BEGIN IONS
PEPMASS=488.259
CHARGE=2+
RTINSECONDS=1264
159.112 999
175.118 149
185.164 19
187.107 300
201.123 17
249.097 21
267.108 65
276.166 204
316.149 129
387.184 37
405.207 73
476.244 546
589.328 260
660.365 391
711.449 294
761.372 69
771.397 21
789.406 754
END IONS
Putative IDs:
#1 SVEAIAETR, probability 0.99
Modified residues: none
Intensity explained: 89%
Bond coverage: 7 of 8
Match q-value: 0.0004
Measured neutral mass: 974.503 Da
Order not shown by the fragments: S1-V2
Peak identities: a_2 at 159.112, y_7 at 789.406, y_4 at 476.244, y_6 at 660.365, b_2 at 187.107, y_5 at 589.328, y_2 at 276.166, y_1 at 175.118, b_3 at 316.149, y_3 at 405.207, b_4 at 387.184, y_7-18 at 771.397

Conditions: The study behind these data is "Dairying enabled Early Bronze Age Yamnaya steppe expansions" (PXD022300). The protease used was trypsin. The spectra were recorded on Q Exactive HF.